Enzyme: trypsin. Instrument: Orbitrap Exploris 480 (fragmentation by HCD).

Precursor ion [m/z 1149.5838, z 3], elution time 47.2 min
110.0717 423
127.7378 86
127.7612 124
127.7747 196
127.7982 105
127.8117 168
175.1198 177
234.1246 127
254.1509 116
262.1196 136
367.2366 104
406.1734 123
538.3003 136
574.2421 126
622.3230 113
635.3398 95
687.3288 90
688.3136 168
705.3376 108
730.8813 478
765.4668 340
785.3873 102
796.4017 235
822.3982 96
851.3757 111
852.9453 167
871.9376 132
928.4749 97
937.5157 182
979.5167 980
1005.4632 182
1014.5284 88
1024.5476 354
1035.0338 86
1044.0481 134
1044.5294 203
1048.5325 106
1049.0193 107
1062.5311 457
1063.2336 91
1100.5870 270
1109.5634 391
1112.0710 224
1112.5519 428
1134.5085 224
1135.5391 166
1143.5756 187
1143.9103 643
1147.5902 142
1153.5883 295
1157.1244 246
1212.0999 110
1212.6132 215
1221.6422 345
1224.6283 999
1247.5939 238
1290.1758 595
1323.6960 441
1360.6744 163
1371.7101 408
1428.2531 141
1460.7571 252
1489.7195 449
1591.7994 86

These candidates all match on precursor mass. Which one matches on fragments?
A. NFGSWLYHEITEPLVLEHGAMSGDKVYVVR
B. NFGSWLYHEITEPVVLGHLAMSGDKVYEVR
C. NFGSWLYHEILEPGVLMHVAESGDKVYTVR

C, namely NFGSWLYHEILEPGVLMHVAESGDKVYTVR. b and y ions matched to peaks: 15 for A, 13 for B and 36 for C.

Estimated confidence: 99%
Assignments: 110.0717 Imm-H, 175.1198 y1, 234.1246 a2, 254.1509 internal PGV, 262.1196 b2, 367.2366 internal PGVL, 406.1734 b4, 538.3003 y4, 574.2421 b5-H2O, 635.3398 internal PGVLMH, 687.3288 b6-H2O, 688.3136 b6-NH3, 705.3376 b6, 730.8813 y13++, 765.4668 y6, 796.4017 y14++, 822.3982 b14++, 851.3757 b7-NH3, 852.9453 y15++, 871.9376 b15++, 928.4749 b16++, 937.5157 y8, 979.5167 y18++, 1005.4632 b8, 1024.5476 y9, 1035.0338 y19-H2O++, 1044.0481 y19++, 1062.5311 b18++, 1100.5870 y20++, 1112.0710 b19++, 1134.5085 b9, 1143.5756 precursor-H2O+++, 1143.9103 precursor-NH3+++, 1147.5902 b20++, 1153.5883 y10, 1157.1244 y21++, 1212.0999 b21++, 1221.6422 y22++, 1224.6283 y11, 1247.5939 b10, 1290.1758 y23++, 1323.6960 y12, 1360.6744 b11, 1371.7101 y24++, 1428.2531 y25++, 1460.7571 y13, 1489.7195 b12, 1591.7994 y14